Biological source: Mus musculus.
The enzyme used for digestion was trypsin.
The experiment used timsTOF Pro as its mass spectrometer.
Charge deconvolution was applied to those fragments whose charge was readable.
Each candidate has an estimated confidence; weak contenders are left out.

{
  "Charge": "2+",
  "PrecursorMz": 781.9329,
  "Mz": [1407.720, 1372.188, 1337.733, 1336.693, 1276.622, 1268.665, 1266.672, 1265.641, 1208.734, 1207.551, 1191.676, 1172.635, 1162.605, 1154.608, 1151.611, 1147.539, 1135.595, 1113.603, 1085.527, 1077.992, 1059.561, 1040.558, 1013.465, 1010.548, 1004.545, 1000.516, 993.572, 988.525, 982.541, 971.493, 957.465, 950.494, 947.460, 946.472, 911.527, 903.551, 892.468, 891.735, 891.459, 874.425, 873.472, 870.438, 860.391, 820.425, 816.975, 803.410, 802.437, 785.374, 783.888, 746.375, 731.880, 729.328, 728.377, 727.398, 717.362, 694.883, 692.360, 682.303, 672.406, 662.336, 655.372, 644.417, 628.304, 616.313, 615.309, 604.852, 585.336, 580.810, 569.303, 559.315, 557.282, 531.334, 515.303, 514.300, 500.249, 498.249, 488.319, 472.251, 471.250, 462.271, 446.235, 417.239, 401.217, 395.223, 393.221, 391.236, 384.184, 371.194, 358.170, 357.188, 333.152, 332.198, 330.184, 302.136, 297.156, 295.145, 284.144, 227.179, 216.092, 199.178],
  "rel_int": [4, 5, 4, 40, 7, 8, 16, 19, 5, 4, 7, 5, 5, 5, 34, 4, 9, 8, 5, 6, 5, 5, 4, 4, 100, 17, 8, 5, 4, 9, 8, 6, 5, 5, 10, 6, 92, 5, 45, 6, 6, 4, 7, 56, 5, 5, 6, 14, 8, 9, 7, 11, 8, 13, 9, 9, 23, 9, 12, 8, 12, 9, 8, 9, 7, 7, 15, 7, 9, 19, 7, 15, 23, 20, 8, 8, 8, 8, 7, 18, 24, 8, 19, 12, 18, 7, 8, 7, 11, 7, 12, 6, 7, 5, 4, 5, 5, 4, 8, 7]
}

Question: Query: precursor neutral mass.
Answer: M = (m/z − 1.00728) × 2 = 1561.851 Da.

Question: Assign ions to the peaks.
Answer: [(391.24, "y3"), (462.27, "y4"), (692.36, "y6"), (820.43, "y7"), (891.46, "y8"), (446.24, "y8^2"), (1004.55, "y9"), (1151.61, "y10"), (1265.64, "y11"), (1336.69, "y12"), (227.18, "b2"), (559.32, "b5"), (672.41, "b6"), (1172.64, "b11"), (803.41, "y7-17"), (874.43, "y8-17"), (395.22, "b4-17"), (655.37, "b6-17"), (1154.61, "b11-18"), (1268.67, "b12-17"), (199.18, "a2"), (302.14, "internal-TEA"), (332.20, "internal-FLA"), (333.15, "internal-ANF")]

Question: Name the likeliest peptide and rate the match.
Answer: LLANFLAQTEALMK
Confidence in the match: firm, 99%

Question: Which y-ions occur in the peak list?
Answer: y3, y4, y6, y7, y8, y9, y10, y11 and y12.

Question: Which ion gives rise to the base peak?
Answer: That's y9 at m/z 1004.545, in other words the last 9 residues (LAQTEALMK), charge 1+.